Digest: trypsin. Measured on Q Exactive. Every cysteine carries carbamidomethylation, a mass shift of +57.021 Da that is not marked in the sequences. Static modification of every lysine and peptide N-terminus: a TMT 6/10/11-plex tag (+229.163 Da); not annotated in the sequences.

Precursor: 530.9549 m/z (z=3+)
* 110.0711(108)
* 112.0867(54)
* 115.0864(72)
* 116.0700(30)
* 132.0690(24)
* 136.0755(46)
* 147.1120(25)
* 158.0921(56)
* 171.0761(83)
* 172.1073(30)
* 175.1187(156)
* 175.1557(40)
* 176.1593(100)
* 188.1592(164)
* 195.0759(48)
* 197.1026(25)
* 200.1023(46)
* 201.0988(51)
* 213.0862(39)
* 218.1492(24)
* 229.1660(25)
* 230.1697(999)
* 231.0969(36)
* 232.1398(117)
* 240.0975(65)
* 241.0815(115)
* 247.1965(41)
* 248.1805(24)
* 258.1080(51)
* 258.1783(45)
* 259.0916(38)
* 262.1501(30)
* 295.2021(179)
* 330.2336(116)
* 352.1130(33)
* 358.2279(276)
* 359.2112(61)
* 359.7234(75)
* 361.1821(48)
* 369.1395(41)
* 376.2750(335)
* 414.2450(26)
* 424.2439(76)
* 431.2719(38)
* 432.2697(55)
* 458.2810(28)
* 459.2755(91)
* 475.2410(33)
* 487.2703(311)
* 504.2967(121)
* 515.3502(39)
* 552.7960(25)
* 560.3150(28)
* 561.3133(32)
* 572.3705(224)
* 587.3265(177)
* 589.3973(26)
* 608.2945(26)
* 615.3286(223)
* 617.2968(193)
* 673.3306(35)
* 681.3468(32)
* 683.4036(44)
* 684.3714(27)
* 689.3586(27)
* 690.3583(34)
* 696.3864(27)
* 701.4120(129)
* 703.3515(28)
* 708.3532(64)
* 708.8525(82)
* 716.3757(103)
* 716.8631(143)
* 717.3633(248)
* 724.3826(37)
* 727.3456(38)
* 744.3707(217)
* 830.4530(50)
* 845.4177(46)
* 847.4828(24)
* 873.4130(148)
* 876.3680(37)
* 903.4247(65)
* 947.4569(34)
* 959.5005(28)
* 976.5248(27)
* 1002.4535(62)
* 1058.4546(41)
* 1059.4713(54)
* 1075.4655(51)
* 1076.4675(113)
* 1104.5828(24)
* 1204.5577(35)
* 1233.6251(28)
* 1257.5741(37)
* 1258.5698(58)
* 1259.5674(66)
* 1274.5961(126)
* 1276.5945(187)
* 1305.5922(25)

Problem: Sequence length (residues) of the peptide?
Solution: Peptide length = 9 residues.

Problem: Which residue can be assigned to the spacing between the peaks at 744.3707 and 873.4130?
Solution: The two peaks differ by 129.0423; this matches glutamate (E), residue mass 129.0426.

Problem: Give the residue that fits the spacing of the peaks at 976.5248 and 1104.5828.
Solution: The gap is 128.0580, which matches glutamine (Q), residue mass 128.0586.

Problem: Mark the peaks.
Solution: y1+ (376.2750); y3+ (589.3973); y3++ (295.2021); y4++ (359.7234); y5+ (847.4828); y5++ (424.2439); y6+ (976.5248); y7+ (1104.5828); y7++ (552.7960); y8+ (1233.6251); b1+ (358.2279); b2+ (487.2703); b3+ (615.3286); b4+ (744.3707); b5+ (873.4130); b6+ (1002.4535); b7+ (1059.4713); b8++ (608.2945); y2-NH3+ (515.3502); y2-NH3++ (258.1783); y3-NH3+ (572.3705); y4-NH3+ (701.4120); y5-NH3+ (830.4530); y6-NH3+ (959.5005); b4-NH3+ (727.3456); a1+ (330.2336); a2+ (459.2755); a4+ (716.3757); a5+ (845.4177); immonium R-NH3 (112.0867); cleaved tag (230.1697)

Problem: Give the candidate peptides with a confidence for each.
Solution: QEQEEEGRK - firm, 99%

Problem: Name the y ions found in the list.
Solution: y1, y3, y4, y5, y6, y7 and y8.